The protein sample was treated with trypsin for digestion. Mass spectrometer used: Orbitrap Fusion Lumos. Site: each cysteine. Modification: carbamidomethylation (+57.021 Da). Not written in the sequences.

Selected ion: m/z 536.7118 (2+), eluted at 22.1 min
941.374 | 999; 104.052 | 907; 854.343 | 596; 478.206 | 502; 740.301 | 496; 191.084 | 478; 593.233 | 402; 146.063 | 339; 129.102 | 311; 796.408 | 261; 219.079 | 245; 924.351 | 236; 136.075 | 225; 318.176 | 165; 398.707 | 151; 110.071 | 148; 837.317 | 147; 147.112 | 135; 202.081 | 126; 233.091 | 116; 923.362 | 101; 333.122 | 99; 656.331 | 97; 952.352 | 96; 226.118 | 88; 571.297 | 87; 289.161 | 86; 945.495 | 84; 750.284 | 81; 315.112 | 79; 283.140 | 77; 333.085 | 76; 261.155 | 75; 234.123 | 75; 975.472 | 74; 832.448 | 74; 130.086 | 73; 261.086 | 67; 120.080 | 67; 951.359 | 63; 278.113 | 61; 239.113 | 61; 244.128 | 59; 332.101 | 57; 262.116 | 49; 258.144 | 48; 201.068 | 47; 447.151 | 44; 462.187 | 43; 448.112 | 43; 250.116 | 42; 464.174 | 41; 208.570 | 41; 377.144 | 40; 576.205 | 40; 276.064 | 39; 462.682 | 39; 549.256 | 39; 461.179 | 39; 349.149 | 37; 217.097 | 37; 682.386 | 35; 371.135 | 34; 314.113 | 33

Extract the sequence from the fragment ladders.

The precursor m/z of 536.7118 at charge 2+ translates to a neutral mass of 1071.409 Da.

y ladder, starting at 19.018 for water plus a proton, read from the C-terminus:
y1 147.112: +128.094 = K
y2 261.155: +114.043 = N
y3 318.176: +57.021 = G
y4 478.206: +160.030 = C(+57.02)
y5 593.233: +115.027 = D
y6 740.301: +147.068 = F
y7 854.343: +114.042 = N
y8 941.374: +87.031 = S
What remains between the final y ion and the whole peptide (MH+)? 131.04 = M

b ions read from the N-terminal end; the starting point is a proton (1.007):
b2 219.079: +218.072 = maybe A + M(+15.99), or M + S; order not shown
b3 333.122: +114.043 = N

Match: MSNFDCGNK, calculated mass 1071.411 Da.

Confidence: 99%
Assignments:
| m/z | ion |
|---|---|
| 104.052 | immonium M |
| 120.080 | immonium F |
| 129.102 | y(1)-H2O+ |
| 130.086 | y(1)-NH3+ |
| 147.112 | y(1)+ |
| 191.084 | a(2)+ |
| 201.068 | b(2)-H2O+ |
| 202.081 | internal-SN |
| 219.079 | b(2)+ |
| 234.123 | internal-NF-CO |
| 244.128 | y(2)-NH3+ |
| 261.155 | y(2)+ |
| 262.116 | internal-NF |
| 276.064 | internal-DC |
| 315.112 | b(3)-H2O+ |
| 318.176 | y(3)+ |
| 332.101 | internal-CGN |
| 333.085 | internal-DCG |
| 333.122 | b(3)+ |
| 349.149 | internal-SNF |
| 377.144 | internal-NFD |
| 461.179 | y(4)-NH3+ |
| 462.682 | y(8)-NH3++ |
| 464.174 | internal-SNFD |
| 478.206 | y(4)+ |
| 576.205 | y(5)-NH3+ |
| 593.233 | y(5)+ |
| 740.301 | y(6)+ |
| 837.317 | y(7)-NH3+ |
| 854.343 | y(7)+ |
| 923.362 | y(8)-H2O+ |
| 924.351 | y(8)-NH3+ |
| 941.374 | y(8)+ |